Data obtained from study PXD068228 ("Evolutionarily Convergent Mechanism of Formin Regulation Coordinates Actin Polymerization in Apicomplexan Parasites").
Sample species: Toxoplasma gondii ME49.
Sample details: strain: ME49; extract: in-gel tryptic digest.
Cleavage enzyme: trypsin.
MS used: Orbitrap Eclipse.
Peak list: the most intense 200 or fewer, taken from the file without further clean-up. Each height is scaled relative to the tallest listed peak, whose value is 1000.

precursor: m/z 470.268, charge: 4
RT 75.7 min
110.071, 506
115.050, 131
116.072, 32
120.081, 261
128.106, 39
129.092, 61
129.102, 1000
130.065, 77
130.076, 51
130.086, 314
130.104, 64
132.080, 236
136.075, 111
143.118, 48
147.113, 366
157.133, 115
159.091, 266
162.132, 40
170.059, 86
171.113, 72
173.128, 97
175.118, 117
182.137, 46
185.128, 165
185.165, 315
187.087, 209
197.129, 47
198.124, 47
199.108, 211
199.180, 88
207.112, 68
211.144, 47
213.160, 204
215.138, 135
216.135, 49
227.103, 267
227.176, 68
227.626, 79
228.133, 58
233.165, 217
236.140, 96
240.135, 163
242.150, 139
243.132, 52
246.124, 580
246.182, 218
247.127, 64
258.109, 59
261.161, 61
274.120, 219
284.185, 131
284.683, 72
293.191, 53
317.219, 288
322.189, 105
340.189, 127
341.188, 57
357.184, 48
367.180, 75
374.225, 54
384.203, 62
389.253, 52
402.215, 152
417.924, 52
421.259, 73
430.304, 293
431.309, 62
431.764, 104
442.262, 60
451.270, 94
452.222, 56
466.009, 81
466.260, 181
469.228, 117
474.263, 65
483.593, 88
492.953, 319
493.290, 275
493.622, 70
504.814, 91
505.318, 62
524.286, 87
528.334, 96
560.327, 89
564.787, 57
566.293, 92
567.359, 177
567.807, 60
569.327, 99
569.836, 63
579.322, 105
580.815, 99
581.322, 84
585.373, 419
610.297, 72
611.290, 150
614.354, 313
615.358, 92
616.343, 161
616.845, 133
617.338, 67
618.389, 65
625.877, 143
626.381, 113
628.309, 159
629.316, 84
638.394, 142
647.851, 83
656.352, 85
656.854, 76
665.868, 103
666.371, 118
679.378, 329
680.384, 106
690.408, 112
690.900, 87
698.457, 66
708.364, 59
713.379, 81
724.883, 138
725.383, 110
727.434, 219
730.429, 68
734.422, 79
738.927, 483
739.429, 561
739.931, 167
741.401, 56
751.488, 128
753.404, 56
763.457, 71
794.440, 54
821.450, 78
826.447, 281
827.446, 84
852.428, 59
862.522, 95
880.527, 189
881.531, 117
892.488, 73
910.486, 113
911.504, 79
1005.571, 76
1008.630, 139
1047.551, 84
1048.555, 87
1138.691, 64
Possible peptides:
* KSWPELEKELAHLAVK: near certain, 99%
PTMs: none | Monoisotopic mass: 1877.0411 Da | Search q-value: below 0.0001 | Source protein: dihydrolipoyllysine-residue succinyltransferase (TGME49_219550, A0A125YJF1)
Matched peaks: imm H (110.071), y1-H2O (129.102), y1-NH3 (130.086), y1 (147.113), imm W (159.091), b2-H2O (198.124), b2-NH3 (199.108), b2 (216.135), y2 (246.182), y5^2+ (284.185), y3 (317.219), internal-LAH (322.189), internal-PEL (340.189), a3 (374.225), b3-H2O (384.203), b3 (402.215), internal-HLAV (421.259), y4 (430.304), y4 iso1 (431.309), y8-H2O^2+ (431.764), precursor-NH3^4+ (466.009), internal-PELE (469.228), b12^3+ (483.593), y13^3+ (492.953), y13^3+ iso1 (493.290), y13^3+ iso2 (493.622), y9^2+ (504.814), y9^2+ iso1 (505.318), y10-H2O^2+ (560.327), y5 (567.359), y10^2+ (569.327), b5-H2O (610.297), b5-NH3 (611.290), y11^2+ (625.877), y11^2+ iso1 (626.381), b5 (628.309), b5 iso1 (629.316), y6 (638.394), b11^2+ (656.352), b11^2+ iso1 (656.854), y12^2+ (690.408), b12^2+ (724.883), b12^2+ iso1 (725.383), y13^2+ (738.927), y13^2+ iso1 (739.429), y13^2+ iso2 (739.931), b6 (741.401), y7 (751.488), b7-H2O (852.428), y8-H2O (862.522), y8 (880.527), y8 iso1 (881.531), y9 (1008.630)